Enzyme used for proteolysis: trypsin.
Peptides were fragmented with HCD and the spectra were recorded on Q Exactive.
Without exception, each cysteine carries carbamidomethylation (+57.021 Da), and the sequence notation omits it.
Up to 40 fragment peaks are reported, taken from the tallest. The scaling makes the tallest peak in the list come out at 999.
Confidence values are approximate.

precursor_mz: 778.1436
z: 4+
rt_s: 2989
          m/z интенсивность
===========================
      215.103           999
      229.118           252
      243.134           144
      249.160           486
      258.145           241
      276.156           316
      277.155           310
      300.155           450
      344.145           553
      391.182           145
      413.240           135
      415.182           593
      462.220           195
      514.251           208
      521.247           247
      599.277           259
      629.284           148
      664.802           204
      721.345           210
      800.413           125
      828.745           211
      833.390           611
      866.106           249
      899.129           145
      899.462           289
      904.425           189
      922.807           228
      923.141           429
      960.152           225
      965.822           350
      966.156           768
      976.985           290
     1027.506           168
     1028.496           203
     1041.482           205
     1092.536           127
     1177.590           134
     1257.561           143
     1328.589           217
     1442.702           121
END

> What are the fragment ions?
m/z 215.10: b2
m/z 229.12: internal VE
m/z 243.13: internal IE
m/z 258.15: y2-H2O
m/z 276.16: y2
m/z 300.16: internal VEA
m/z 344.15: b3
m/z 391.18: y3
m/z 413.24: internal EAVI
m/z 415.18: b4
m/z 462.22: y4
m/z 514.25: b5
m/z 521.25: y9++
m/z 599.28: y5
m/z 629.28: y11++
m/z 664.80: y12++
m/z 721.35: y13++
m/z 833.39: y7
m/z 866.11: y24+++
m/z 899.13: y25+++
m/z 899.46: y25+++ isotope
m/z 904.43: y8
m/z 922.81: y26+++
m/z 923.14: y26+++ isotope
m/z 965.82: y27+++
m/z 966.16: y27+++ isotope
m/z 1028.50: y19++
m/z 1041.48: y9
m/z 1092.54: y20++
m/z 1177.59: y22++
m/z 1257.56: y11
m/z 1328.59: y12

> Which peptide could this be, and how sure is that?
{"DVEAVIEGLKDGTIDIIATDHAPHHADEK": "99%"}

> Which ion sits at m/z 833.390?
Identity of m/z 833.390: y7 - the last 7 residues (PHHADEK), charge 1+.

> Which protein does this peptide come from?
Dihydroorotase (pyrC, A3DE07, Acetivibrio thermocellus), residues 284 to 312.